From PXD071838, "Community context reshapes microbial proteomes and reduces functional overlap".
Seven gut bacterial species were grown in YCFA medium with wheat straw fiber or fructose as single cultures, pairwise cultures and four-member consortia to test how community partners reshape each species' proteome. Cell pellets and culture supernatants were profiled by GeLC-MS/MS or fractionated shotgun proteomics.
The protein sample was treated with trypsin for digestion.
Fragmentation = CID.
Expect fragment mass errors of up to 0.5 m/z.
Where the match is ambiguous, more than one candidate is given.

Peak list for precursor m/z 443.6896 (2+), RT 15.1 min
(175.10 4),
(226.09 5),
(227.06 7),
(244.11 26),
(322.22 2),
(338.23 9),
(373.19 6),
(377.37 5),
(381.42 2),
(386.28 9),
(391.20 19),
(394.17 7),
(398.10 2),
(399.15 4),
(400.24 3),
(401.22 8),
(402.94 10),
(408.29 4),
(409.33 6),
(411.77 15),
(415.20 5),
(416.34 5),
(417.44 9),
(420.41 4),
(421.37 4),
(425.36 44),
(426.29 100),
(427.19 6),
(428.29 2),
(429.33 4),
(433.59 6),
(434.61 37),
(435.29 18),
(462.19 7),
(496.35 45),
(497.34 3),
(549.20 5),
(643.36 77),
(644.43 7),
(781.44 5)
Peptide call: DQM(ox)ASYR, 99%
Mods: oxidation on M3 | Elemental formula: C35H55N11O14S | Backbone bonds with an ion: 6 of 6 | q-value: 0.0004 | Neutral mass: 885.365 Da
What each peak is: 175.10: y1 | 226.09: b2-H2O | 227.06: b2-NH3 | 244.11: b2 | 322.22: y5++ | 338.23: y2 | 373.19: b3-H2O | 386.28: y6++ | 391.20: b3 | 408.29: y3-NH3 | 425.36: y3 | 434.61: precursor-H2O++ | 462.19: b4 | 496.35: y4 | 497.34: y4 13C | 549.20: b5 | 643.36: y5 | 644.43: y5 13C